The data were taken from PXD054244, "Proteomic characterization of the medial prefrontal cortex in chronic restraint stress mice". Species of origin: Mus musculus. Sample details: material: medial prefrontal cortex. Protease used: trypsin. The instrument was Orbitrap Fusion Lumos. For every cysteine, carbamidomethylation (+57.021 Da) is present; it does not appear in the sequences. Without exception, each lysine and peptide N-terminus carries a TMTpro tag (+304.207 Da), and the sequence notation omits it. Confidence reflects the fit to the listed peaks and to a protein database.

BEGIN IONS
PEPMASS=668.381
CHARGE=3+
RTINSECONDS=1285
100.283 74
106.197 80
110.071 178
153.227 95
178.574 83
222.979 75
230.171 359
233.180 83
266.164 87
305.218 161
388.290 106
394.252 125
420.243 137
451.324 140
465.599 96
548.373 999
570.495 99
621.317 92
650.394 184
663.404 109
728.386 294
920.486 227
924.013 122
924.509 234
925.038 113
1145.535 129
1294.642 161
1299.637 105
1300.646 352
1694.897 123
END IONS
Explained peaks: 451.32 is y1 | 548.37 is y2 | 663.40 is y3 | 420.24 is b1 | 621.32 is b3 | 728.39 is b8++ | 305.22 is cleaved tag
Rank 1: DNSGEKTDPK
Posterior probability: 0.99
Explained intensity: 37%
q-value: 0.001
Residues whose order the peaks leave open: N2-S3, G4-T7